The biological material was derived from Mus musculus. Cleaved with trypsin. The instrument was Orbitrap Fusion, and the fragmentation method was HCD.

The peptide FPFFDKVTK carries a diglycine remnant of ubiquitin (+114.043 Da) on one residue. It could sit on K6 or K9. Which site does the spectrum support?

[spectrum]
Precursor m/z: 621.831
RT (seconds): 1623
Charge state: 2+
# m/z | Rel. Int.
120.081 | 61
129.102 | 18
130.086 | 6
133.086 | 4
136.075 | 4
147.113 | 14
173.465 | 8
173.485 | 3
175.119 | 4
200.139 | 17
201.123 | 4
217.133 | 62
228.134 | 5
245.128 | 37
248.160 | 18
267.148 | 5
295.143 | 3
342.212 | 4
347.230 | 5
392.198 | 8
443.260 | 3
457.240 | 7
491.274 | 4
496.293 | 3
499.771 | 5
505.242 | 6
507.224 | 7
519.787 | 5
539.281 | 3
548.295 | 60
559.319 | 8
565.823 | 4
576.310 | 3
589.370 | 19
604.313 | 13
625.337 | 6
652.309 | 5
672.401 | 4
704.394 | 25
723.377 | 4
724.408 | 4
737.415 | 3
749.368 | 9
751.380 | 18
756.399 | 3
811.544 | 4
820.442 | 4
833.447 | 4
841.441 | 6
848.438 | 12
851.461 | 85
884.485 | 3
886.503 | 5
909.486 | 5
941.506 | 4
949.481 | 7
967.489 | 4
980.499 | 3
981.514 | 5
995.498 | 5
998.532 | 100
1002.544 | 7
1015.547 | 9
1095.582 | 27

Localization to K6 is in line with y1 at 147.113, y2 at 248.160 and y3 at 347.230; localization to K9 is not. The answer is K6, corresponding to FPFFDK[+114.0429]VTK.

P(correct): 99%
Marked peaks:
  120.081 Imm-F
  129.102 y1-H2O
  130.086 y1-NH3
  147.113 y1
  201.123 internal VT
  217.133 a2
  245.128 b2
  248.160 y2
  267.148 internal FF-CO
  295.143 internal FF
  342.212 internal K[+114.0429]V
  347.230 y3
  392.198 b3
  443.260 internal K[+114.0429]VT
  457.240 internal DK[+114.0429]V
  499.771 y7^2
  505.242 internal FDK[+114.0429]
  507.224 internal PFFD
  548.295 y8^2
  589.370 y4
  604.313 internal FDK[+114.0429]V
  652.309 internal FFDK[+114.0429]
  704.394 y5
  833.447 y6-H2O
  851.461 y6
  995.498 b7
  998.532 y7
  1095.582 y8
Probable co-eluting peptide: NIEDVIAQGVGK, 2+, precursor 621.84. Ions: b2 228.134, y6 559.319, y7 672.401, y9 886.503, y10 1015.547